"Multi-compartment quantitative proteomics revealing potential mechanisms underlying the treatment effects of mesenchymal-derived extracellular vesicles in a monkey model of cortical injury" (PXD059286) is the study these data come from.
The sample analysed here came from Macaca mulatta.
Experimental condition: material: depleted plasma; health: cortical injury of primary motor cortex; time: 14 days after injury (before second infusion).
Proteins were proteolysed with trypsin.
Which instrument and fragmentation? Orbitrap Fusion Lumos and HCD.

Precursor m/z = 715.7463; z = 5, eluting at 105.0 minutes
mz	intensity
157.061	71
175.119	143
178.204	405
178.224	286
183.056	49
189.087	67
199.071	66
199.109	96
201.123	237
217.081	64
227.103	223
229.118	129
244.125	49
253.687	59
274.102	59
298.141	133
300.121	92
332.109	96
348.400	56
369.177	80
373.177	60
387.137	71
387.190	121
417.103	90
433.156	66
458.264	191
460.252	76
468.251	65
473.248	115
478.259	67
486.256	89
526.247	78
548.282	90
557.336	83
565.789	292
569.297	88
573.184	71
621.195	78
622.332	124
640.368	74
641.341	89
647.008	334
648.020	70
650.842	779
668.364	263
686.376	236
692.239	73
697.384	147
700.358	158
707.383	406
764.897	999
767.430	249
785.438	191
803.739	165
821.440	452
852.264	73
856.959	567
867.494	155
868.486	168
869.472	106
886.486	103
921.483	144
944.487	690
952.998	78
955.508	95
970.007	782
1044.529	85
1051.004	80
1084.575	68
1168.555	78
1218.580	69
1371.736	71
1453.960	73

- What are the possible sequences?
  EVTKEVVTSEDGSDC(+57.02)PEAIDLGIGTLDEFRHR
Estimated confidence: almost certain

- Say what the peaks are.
  * 175.119 = y1
* 189.087 = internal-TS
* 199.071 = internal-SE-H2O
* 199.109 = internal-PE-CO
* 201.123 = a2
* 217.081 = internal-SE
* 227.103 = internal-PE
* 229.118 = b2
* 298.141 = internal-PEA
* 332.109 = internal-SED
* 387.137 = internal-C(+57.02)PE
* 387.190 = internal-GTLD
* 433.156 = internal-TSED
* 458.264 = b4
* 478.259 = b9-H2O++
* 565.789 = y9++
* 569.297 = b5-H2O
* 622.332 = y10++
* 647.008 = y17+++
* 650.842 = y11++
* 668.364 = b6-H2O
* 686.376 = b6
* 700.358 = y18+++
* 707.383 = y12++
* 764.897 = y13++
* 767.430 = b7-H2O
* 785.438 = b7
* 821.440 = y14++
* 856.959 = y15++
* 868.486 = b8-H2O
* 869.472 = b8-NH3
* 886.486 = b8
* 921.483 = y16++
* 955.508 = b9-H2O
* 970.007 = y17++

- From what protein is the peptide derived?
  Fibrinogen alpha chain (EGK_16176, G7MS63), residues 461 to 492 (shared; other genes: 2).

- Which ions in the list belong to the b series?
  b2, b4, b6, b7 and b8.